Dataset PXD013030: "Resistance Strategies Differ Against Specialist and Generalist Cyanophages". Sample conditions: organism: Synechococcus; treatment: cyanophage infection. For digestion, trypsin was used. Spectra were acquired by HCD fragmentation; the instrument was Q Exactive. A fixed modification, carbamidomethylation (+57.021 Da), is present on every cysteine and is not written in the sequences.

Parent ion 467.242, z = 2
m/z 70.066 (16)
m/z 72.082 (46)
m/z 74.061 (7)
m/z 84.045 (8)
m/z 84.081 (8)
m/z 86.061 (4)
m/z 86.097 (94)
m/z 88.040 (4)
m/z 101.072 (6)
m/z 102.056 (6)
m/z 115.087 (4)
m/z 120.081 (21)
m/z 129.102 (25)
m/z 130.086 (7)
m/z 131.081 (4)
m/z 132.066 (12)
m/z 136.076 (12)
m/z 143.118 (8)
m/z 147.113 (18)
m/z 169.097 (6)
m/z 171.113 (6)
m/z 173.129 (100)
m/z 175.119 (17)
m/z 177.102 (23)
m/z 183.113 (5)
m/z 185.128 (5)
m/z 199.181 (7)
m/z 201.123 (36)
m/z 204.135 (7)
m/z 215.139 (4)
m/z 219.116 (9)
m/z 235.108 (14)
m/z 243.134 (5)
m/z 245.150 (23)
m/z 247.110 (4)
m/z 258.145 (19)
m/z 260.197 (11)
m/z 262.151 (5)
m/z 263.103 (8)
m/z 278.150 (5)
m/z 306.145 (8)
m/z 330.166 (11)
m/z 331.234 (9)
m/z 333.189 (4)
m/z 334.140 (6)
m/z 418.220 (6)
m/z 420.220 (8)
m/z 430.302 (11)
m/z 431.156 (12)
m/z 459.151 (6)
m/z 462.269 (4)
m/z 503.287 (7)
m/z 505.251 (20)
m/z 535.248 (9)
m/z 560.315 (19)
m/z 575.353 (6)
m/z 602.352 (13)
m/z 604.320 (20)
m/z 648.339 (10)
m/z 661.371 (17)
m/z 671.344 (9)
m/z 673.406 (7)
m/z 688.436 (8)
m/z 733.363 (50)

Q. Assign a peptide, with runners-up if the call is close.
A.
1. SIEVSGWR, good, 95%

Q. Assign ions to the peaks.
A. 173.129 a2 | 86.097 immonium L/I | 733.363 y6 | 72.082 immonium V | 201.123 b2 | 604.320 y5 | 505.251 y4 | 175.119 y1 | 330.166 b3 | 84.045 immonium E-H2O | 418.220 y3 | 102.056 immonium E | 183.113 b2-H2O | 243.134 internal IE | 215.139 internal IE-CO

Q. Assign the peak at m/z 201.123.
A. m/z: 201.123 | Ion: b2 | Description: the first 2 residues (SI), charge 1+

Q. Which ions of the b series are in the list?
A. b2 and b3.

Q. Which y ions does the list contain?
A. y1, y3, y4, y5 and y6.

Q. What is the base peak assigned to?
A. The ion a2 accounts for m/z 173.129: the first 2 residues (SI), charge 1+, minus CO.